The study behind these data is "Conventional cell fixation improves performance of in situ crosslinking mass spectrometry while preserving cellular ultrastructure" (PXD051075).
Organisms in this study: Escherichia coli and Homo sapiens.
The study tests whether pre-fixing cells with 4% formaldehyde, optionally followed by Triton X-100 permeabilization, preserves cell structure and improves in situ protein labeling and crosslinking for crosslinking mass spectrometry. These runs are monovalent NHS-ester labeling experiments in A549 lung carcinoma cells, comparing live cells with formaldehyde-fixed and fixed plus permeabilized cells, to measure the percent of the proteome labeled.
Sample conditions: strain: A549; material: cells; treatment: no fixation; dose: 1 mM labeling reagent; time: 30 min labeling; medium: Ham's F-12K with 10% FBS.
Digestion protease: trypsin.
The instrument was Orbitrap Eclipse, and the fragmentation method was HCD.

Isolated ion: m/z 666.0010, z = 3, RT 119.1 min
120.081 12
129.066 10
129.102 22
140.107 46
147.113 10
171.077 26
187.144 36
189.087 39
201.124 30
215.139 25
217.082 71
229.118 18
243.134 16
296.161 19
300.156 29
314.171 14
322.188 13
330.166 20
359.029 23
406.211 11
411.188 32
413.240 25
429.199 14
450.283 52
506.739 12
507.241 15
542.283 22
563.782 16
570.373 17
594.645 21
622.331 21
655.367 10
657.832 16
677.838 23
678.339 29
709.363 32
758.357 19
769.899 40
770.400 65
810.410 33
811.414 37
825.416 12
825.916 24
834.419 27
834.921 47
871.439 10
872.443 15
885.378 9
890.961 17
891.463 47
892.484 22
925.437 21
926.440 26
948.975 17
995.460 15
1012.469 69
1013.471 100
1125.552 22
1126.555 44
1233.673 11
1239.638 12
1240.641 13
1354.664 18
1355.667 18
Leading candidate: TDLEK(prop)DIISDTSGDFRK [probable]
Precursor mass error: +0.8 ppm
Share of listed intensity explained: 34%
Stretches of unproven order: T1-D2, E4-D6, G13-D14, F15-R16
Marked peaks:
  147.11 y1 +K
  450.28 y3 +FR
  622.33 y5 +GD
  709.36 y6 +S
  810.41 y7 +T
  925.44 y8 +D
  1012.47 y9 +S
  506.74 y9(2+)
  1125.55 y10 +I
  217.08 b2 +TD
  330.17 b3 +L
  758.36 b6 +EK(prop)D
  871.44 b7 +I
  129.10 y1-H2O
  189.09 a2
  411.19 EK(prop)D-H2O internal
  413.24 K(prop)DI internal
  429.20 EK(prop)D internal
  542.28 DLEK(prop) internal
  120.08 imm F